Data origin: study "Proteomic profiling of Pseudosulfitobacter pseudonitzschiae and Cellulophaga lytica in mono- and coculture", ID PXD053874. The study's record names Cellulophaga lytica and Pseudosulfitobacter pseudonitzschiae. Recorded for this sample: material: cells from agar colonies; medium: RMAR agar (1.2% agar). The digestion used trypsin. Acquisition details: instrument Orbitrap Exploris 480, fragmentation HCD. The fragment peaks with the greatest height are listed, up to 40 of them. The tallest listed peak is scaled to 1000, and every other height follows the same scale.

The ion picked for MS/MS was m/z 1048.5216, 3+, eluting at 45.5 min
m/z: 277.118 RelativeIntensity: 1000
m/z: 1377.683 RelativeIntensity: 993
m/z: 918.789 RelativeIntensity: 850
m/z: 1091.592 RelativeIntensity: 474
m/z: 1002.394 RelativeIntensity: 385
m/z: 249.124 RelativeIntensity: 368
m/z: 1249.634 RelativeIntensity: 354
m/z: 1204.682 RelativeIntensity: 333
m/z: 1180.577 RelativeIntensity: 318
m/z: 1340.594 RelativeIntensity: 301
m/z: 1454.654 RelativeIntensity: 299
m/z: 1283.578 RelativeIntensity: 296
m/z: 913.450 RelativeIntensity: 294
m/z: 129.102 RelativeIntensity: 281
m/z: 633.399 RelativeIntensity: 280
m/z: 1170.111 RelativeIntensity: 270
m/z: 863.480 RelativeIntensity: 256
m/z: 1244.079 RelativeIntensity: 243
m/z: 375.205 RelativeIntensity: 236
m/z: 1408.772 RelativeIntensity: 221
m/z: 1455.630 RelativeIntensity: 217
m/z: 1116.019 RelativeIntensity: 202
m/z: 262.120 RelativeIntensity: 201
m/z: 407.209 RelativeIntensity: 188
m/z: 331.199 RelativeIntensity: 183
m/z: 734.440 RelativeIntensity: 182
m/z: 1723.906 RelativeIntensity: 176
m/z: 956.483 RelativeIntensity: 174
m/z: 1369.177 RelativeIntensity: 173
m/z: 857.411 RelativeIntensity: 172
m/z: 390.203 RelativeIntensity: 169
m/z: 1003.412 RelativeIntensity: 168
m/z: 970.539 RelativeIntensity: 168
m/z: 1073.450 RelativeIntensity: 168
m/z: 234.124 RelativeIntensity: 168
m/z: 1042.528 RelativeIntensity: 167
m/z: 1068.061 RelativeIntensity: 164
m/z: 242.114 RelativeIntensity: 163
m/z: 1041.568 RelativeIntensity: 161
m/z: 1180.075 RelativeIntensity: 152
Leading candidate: EFIPAVQKGFEIAMKNGPLAGYEMDTMR
Probability: 90%
Chemical formula: C140H219N35O41S3 | Precursor error: +4.4 ppm | Share of listed intensity explained: 61% | Backbone bonds with an ion: 12 of 27 | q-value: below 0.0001 | Protein: Elongation factor G (fusA, F0REZ0) | Location: 551-578 | Order not fixed by the main ion series: E1-F2, P4-V6, F10-K15, P18-L19, G21-D25, T26-R28
Labelled peaks: 249.124 [a2], 277.118 [b2], 390.203 [b3], 407.209 [y3], 918.789 [y25+++], 956.483 [y26+++], 970.539 [b9], 1002.394 [y8], 1042.528 [parent-H2O+++], 1073.450 [y9], 1091.592 [b21-NH3++], 1116.019 [y20++], 1180.075 [y21++], 1180.577 [y21++ isotope], 1244.079 [y22++], 1283.578 [y11], 1340.594 [y12], 1369.177 [b25++], 1377.683 [y25++], 1454.654 [y13]